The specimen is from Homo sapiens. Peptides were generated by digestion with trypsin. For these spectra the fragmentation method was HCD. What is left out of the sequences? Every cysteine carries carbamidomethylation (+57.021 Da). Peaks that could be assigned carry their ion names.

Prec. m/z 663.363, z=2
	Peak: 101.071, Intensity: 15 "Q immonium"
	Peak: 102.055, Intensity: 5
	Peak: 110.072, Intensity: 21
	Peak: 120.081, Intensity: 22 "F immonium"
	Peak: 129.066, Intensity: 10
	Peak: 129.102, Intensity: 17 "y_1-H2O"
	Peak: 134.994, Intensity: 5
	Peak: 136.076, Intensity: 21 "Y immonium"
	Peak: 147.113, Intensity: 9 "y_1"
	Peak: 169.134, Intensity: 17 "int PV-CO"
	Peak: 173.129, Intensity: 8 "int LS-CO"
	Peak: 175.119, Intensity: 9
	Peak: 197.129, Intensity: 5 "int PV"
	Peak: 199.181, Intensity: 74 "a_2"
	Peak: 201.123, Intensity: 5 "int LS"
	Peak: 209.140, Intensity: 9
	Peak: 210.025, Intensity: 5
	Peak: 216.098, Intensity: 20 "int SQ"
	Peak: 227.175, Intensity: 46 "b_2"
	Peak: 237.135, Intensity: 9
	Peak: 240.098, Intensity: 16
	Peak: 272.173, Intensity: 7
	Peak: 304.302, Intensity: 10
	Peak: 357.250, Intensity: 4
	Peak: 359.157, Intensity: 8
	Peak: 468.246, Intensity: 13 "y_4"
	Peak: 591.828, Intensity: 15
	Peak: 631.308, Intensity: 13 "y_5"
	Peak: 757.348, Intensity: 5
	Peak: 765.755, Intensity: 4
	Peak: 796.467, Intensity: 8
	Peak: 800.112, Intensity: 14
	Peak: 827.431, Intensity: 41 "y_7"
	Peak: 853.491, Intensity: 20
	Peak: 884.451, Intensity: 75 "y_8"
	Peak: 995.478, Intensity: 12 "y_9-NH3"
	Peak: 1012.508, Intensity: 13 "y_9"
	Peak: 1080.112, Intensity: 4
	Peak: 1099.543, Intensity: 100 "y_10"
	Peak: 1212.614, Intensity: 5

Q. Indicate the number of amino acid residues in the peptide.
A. The peptide is 12 residues long.

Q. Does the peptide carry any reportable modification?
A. No modifications to list.

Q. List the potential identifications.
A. ILSQGPVYSSFK
P(correct): 0.99

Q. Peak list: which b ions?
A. b2.

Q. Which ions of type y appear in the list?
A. y1, y4, y5, y7, y8, y9 and y10.

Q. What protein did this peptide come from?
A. Zinc finger protein 140 (ZNF140, P52738), residues 107 to 118.